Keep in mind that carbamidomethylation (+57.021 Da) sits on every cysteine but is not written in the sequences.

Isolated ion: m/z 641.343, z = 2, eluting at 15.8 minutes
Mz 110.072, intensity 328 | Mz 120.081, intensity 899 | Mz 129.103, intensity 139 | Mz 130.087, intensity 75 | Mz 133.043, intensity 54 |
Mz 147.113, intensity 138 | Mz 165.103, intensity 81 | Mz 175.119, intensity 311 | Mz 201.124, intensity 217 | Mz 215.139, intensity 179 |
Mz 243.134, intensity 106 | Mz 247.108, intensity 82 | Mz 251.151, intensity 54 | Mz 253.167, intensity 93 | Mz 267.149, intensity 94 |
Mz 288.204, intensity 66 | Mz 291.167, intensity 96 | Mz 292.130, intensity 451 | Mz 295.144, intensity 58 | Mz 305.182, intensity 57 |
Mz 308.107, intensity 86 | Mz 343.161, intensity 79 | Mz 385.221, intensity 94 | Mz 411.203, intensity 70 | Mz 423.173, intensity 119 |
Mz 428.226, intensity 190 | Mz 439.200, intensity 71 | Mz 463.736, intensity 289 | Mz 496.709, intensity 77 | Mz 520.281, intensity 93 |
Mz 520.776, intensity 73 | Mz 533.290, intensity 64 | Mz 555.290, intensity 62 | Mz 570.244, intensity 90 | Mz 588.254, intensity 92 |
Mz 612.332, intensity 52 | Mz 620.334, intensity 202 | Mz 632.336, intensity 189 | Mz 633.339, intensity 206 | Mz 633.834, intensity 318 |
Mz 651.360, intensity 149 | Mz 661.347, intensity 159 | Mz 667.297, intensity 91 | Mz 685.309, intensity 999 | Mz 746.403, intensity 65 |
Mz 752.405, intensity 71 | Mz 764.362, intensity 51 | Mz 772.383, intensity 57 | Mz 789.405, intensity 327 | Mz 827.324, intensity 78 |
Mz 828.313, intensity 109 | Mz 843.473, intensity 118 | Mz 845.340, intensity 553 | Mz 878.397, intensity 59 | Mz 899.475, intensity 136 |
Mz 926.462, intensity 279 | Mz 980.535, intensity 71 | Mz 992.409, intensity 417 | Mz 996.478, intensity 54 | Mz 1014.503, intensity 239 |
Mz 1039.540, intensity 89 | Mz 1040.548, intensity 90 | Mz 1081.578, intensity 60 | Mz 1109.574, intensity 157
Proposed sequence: EIIHQQMGGLR
How sure: high, 99%
Elemental formula: C54H92N18O16S | Theoretical neutral mass: 1280.6659 Da | Share of listed intensity explained: 27% | Backbone bonds with an ion: 7 of 10 | Protein match: Inosine-5'-monophosphate dehydrogenase (guaB, Q9KTW3) | Residues: 431-441 | Measured neutral mass: 1280.671 Da | Stretches of unproven order: E1-I2, M7-G9
Assignments:
immonium H: 110.07
y7: 789.41
y1: 175.12
y8 2+: 463.74
y8: 926.46
precursor-H2O 2+: 632.34
a2: 215.14
y6: 661.35
b2: 243.13
y4-NH3: 385.22
y5 2+: 267.15
y9 2+: 520.28
y9 isotope: 1040.55
y9: 1039.54
y2: 288.20
y5: 533.29
y7-NH3: 772.38
Another precursor seems to contribute: SGFFCPCHGSK/2 at m/z 642.27, with y1 147.11, y3 291.17, b3 292.13, y4 428.23, b4 439.20, y5 588.25, y6 685.31, y7 845.34, y8 992.41

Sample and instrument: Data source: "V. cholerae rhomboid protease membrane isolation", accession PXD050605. The sample was prepared from Vibrio cholerae O1 biovar El Tor str. N16961. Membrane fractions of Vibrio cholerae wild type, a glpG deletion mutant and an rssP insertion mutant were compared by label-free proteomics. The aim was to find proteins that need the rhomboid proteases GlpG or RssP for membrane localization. The sample: strain: N16961; material: membrane fraction; fraction: gel band 10. enzyme=trypsin. The instrument in this experiment was Orbitrap Fusion Lumos.